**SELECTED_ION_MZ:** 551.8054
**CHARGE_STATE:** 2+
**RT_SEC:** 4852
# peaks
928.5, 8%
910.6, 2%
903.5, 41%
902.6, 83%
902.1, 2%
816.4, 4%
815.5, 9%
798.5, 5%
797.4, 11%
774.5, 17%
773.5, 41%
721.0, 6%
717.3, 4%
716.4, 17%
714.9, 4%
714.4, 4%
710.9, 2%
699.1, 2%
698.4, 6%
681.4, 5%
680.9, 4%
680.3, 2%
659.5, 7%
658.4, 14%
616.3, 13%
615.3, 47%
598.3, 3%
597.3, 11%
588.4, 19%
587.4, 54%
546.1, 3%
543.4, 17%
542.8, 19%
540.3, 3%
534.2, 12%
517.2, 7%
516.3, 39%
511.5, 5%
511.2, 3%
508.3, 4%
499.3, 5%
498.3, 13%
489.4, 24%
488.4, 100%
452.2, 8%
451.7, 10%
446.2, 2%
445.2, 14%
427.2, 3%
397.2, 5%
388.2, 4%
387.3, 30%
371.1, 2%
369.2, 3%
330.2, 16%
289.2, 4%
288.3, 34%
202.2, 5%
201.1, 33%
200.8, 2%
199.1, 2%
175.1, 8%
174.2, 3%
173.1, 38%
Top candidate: SLEDAVTVLR
Match probability: 99%
Other contenders: none close
Modified residues: none
Formula: C47H83N13O17
Cleavages seen: 9 of 9
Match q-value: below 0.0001
Measured neutral mass: 1101.596 Da
Order not shown by the fragments: none
Fragment matches: {"a2": 173.1, "y1": 175.1, "b2": 201.1, "y2": 288.3, "b3": 330.2, "y3-18": 369.2, "y3": 387.3, "y3+i": 388.2, "b4-18": 427.2, "b4": 445.2, "b4+i": 446.2, "y8(2+)": 451.7, "y4": 488.4, "y4+i": 489.4, "b5-18": 498.3, "b5-18+i": 499.3, "y9(2+)": 508.3, "b5": 516.3, "b5+i": 517.2, "precursor-18(2+)": 542.8, "y5": 587.4, "y5+i": 588.4, "b6-18": 597.3, "b6-18+i": 598.3, "b6": 615.3, "b6+i": 616.3, "y6": 658.4, "y6+i": 659.5, "b7-18": 698.4, "b7": 716.4, "b7+i": 717.3, "y7": 773.5, "y7+i": 774.5, "b8-18": 797.4, "b8-18+i": 798.5, "b8": 815.5, "b8+i": 816.4, "y8": 902.6, "y8+i": 903.5, "b9-18": 910.6, "b9": 928.5}

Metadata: The sample material stems from Prymnesium parvum. Proteolysis was carried out with trypsin. The measurements used Orbitrap Fusion as the mass spectrometer and CID for fragmentation. The fragment scans are low resolution (about ±0.5 m/z).